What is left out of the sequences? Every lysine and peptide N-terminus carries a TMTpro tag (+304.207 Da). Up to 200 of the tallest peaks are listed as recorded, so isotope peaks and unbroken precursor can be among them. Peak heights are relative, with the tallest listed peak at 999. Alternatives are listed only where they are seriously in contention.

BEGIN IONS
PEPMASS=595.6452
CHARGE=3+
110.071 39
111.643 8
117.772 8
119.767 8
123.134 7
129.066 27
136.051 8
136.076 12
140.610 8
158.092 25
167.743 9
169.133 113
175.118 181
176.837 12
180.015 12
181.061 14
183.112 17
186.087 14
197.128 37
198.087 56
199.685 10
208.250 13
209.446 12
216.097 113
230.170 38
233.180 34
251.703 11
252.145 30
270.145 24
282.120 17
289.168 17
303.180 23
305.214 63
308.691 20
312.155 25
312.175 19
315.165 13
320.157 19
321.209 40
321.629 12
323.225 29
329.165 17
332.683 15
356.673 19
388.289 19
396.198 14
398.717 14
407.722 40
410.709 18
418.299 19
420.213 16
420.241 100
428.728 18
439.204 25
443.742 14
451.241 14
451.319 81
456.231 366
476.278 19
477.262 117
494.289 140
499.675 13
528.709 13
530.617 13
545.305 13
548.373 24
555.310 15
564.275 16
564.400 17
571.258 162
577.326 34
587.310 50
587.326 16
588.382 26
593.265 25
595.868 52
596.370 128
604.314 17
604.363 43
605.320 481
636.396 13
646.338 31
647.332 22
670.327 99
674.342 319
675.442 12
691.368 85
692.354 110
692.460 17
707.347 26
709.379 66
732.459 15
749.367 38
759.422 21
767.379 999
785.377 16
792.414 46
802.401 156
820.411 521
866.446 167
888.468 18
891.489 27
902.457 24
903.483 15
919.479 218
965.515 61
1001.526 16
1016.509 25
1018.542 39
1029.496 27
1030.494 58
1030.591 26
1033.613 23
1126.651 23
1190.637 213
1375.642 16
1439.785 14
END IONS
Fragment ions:
* 175.118 = y1
* 312.175 = y2
* 456.231 = y4
* 571.258 = y5
* 670.327 = y6
* 767.379 = y7
* 866.446 = y8
* 965.515 = y9
* 420.241 = b1
* 477.262 = b2
* 605.320 = b3
* 692.354 = b4
* 820.411 = b5
* 919.479 = b6
* 1018.542 = b7
* 158.092 = y1-NH3
* 439.204 = y4-NH3
* 749.367 = y7-H2O
* 587.310 = b3-H2O
* 674.342 = b4-H2O
* 802.401 = b5-H2O
* 902.457 = b6-NH3
* 1001.526 = b7-NH3
* 577.326 = a3
* 792.414 = a5
* 891.489 = a6
* 169.133 = VP-CO internal
* 186.087 = GQ internal
* 197.128 = VP internal
* 198.087 = QS-H2O internal
* 216.097 = QS internal
* 282.120 = GSH internal
* 312.155 = PVD internal
* 315.165 = SQV internal
* 593.265 = PVDGSH internal
* 110.071 = immonium H
* 305.214 = cleaved tag
Candidates, best first:
1) DGQSQVVPVDGSHR - 99%
Modifications: only the fixed ones
Monoisotopic mass: 1783.9138 Da
Mass error: +0.0 ppm
Bonds covered: 12 of 13
Order not fixed by the main ion series: G11-S12

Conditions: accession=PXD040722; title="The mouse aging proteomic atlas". The sample material stems from Mus musculus. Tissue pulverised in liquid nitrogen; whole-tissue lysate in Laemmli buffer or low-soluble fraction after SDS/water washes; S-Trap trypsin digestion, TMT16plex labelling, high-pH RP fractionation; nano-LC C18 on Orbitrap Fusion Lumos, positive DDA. Proteins were proteolysed with trypsin. Instrument = Orbitrap Fusion Lumos.